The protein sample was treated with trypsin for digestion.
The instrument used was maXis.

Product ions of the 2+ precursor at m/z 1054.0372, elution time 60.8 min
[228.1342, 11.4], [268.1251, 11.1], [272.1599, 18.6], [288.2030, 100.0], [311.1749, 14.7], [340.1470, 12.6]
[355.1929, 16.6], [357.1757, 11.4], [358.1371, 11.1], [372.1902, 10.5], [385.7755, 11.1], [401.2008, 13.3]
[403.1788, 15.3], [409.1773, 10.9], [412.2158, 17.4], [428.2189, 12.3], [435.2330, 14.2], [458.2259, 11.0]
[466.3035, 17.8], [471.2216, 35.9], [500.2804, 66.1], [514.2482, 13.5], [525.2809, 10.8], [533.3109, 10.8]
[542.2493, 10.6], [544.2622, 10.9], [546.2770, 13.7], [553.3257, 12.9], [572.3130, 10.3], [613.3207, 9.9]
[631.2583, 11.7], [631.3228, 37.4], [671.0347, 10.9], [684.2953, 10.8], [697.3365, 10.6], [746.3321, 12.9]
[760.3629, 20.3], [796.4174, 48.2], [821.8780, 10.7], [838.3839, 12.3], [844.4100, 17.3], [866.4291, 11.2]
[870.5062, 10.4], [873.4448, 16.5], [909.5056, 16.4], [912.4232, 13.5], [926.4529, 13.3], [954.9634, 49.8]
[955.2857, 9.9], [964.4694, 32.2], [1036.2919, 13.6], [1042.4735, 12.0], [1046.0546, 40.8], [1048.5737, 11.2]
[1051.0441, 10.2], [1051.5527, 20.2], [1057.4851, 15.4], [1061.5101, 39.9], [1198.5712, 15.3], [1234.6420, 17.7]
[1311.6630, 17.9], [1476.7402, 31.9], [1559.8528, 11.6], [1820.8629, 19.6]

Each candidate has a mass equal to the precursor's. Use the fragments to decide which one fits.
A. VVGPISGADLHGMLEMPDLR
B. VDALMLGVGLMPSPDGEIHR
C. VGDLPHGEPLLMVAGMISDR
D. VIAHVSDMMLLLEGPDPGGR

Selected: A, VVGPISGADLHGMLEMPDLR. A count of matched b and y ions gives 16 for A, 0 for B, 0 for C and 0 for D.

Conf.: 99%
Explained peaks: 288.2030 -> y2+, 500.2804 -> y4+, 954.9634 -> y18++, 796.4174 -> b9+, 1061.5101 -> y9+, 631.3228 -> y5+, 1476.7402 -> b15+, 760.3629 -> y6+, 1311.6630 -> y11+, 466.3035 -> b5+, 1234.6420 -> b13+, 873.4448 -> y7+, 909.5056 -> b10+, 1198.5712 -> y10+, 926.4529 -> y17++, 553.3257 -> b6+, 357.1757 -> int. GADL, 613.3207 -> y5-H2O+